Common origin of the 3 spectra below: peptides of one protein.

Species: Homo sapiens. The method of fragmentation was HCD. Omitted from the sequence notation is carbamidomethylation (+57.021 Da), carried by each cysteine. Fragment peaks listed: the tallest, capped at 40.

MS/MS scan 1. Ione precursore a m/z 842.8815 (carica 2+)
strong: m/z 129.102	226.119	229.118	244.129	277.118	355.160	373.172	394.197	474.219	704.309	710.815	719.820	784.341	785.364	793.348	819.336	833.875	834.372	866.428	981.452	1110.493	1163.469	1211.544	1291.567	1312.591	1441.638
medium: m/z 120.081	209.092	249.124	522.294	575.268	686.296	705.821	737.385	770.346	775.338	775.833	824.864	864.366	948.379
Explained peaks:
y(3): 394.197
y(4): 522.294
y(6): 737.385
y(7): 866.428
y(8): 981.452
y(9): 1110.493
y(10): 1211.544
y(11): 1312.591
y(12): 1441.638
y(13)^2: 785.364
b(2): 244.129
b(3): 373.172
b(4): 474.219
b(5): 575.268
b(6): 704.309
b(7): 819.336
b(8): 948.379
b(10): 1163.469
b(11): 1291.567
b(12)^2: 719.820
b(13)^2: 784.341
y(2)-H2O: 229.118
b(2)-H2O: 226.119
b(3)-H2O: 355.160
b(6)-H2O: 686.296
b(12)-H2O^2: 710.815
b(13)-H2O^2: 775.338
b(13)-NH3^2: 775.833
parent-H2O^2: 833.875
parent-NH3^2: 834.372
int FE-CO: 249.124
int FE: 277.118
F immonium: 120.081
Putative IDs:
- DKETTEN[+0.9840]ENTKFEV 0.99

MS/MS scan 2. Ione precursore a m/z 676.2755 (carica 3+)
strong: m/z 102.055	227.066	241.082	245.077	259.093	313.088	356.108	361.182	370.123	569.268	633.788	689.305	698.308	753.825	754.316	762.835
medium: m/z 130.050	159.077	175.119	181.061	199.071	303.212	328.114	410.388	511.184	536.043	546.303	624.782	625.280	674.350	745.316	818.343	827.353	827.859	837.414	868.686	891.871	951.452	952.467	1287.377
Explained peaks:
y(3): 361.182
y(5): 546.303
y(6): 674.350
y(7): 837.414
y(8): 951.452
y(10)^2: 569.268
y(11)^2: 633.788
y(12)^2: 698.308
y(13)^2: 762.835
y(14)^2: 827.353
y(15)^2: 891.871
b(2): 245.077
y(11)-H2O^2: 624.782
y(11)-NH3^2: 625.280
y(12)-H2O^2: 689.305
y(13)-H2O^2: 753.825
y(13)-NH3^2: 754.316
y(14)-H2O^2: 818.343
b(2)-H2O: 227.066
b(3)-H2O: 356.108
a(1): 102.055
int EE-H2O: 241.082
int EE: 259.093
y(14)^2 isotope: 827.859
Putative IDs:
- EDEEEEEGENYQKGERG 0.99

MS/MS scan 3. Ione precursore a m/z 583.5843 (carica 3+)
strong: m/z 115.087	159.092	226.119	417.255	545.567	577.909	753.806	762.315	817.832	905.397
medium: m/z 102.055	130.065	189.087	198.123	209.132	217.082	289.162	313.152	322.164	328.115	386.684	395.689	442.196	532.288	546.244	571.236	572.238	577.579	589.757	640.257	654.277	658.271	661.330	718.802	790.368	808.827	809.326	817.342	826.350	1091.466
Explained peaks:
y(2): 289.162
y(3): 417.255
y(3)^2: 209.132
y(4): 532.288
y(5): 661.330
y(6): 790.368
y(6)^2: 395.689
y(7): 905.397
y(8): 1091.466
y(8)^2: 546.244
y(9)^2: 589.757
y(10)^2: 654.277
y(11)^2: 718.802
y(12)^2: 762.315
y(13)^2: 826.350
b(2): 226.119
b(3): 313.152
b(4): 442.196
b(5): 571.236
b(6): 658.271
y(5)-H2O^2: 322.164
y(6)-H2O^2: 386.684
y(12)-NH3^2: 753.806
y(13)-H2O^2: 817.342
y(13)-NH3^2: 817.832
b(6)-H2O: 640.257
a(2): 198.123
parent-H2O^3: 577.579
parent-NH3^3: 577.909
int SE-CO: 189.087
int SE: 217.082
E immonium: 102.055
W immonium: 159.092
Putative IDs:
- PQSEESWDEEDKRN 0.99

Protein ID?
Secretogranin-1 (CHGB, P05060).

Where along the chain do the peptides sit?
DKETTENENTKFEV (70-83), EDEEEEEGENYQKGERG (163-179), PQSEESWDEEDKRN (375-388).

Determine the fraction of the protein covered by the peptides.
7% coverage, from 45 of 677 residues.